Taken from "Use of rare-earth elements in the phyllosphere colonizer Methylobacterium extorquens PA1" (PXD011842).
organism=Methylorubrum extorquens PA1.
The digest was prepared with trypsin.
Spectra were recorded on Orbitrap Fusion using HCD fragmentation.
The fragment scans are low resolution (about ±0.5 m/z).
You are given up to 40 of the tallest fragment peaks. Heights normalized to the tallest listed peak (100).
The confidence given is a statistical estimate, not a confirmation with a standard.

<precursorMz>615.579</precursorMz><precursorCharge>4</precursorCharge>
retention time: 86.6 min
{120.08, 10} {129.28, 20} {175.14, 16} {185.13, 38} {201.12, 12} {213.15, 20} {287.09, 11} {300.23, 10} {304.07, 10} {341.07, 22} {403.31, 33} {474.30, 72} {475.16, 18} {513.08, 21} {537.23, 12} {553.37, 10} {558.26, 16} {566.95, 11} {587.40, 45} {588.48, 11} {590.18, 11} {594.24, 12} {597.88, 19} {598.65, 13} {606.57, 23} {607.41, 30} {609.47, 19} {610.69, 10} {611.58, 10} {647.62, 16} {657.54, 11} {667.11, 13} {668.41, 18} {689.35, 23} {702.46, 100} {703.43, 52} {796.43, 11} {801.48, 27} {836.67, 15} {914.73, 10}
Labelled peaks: [(175.14, "y1"), (185.13, "a2"), (213.15, "b2"), (300.23, "b3"), (304.07, "y2"), (403.31, "y3"), (474.30, "y4"), (475.16, "y4 isotope"), (558.26, "b5"), (587.40, "y5"), (588.48, "y5 isotope"), (689.35, "b6"), (702.46, "y6"), (703.43, "y6 isotope"), (801.48, "y7"), (836.67, "y16^2")]
Rank 1: LVSEEMVASMKPGSVLVDLAVER 0.99
Mods: none; Elemental formula: C106H183N27O35S2; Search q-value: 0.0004; Precursor neutral mass: 2458.287 Da